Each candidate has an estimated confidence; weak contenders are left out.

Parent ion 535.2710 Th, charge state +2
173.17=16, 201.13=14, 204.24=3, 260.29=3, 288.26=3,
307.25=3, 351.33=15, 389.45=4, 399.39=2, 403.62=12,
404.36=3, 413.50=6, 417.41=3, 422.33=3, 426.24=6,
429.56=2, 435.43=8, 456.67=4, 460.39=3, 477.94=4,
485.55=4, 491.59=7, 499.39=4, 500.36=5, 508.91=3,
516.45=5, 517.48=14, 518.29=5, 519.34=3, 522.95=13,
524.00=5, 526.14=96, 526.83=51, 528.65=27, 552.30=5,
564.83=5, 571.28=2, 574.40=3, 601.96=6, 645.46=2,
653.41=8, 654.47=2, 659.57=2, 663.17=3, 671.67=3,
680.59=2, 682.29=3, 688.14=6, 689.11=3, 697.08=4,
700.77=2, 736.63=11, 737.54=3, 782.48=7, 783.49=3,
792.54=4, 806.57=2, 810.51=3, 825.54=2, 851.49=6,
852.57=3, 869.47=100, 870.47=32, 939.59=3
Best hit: SLSETYELK, fairly high, 90%
PTMs: none | Calculated monoisotopic mass: 1068.5339 Da | Error: -6.0 ppm | Backbone bonds with an ion: 5 of 8 | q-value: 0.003
Marked peaks:
173.17 → a2
201.13 → b2
288.26 → b3
435.43 → y7^2
500.36 → b5-H2O
518.29 → b5
526.14 → parent-H2O^2
552.30 → y4
653.41 → y5
654.47 → y5 isotope
782.48 → y6
783.49 → y6 isotope
810.51 → b7
851.49 → y7-H2O
852.57 → y7-H2O isotope
869.47 → y7
870.47 → y7 isotope

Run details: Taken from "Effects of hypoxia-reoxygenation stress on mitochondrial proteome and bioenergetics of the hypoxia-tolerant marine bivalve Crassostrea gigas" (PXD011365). Source organism: Magallana gigas. Experimental condition: material: gill mitochondria; extract: phosphoprotein-enriched mitochondrial proteins. Peptides were generated by digestion with trypsin. Low-resolution MS/MS; allow 0.5 m/z on fragment masses.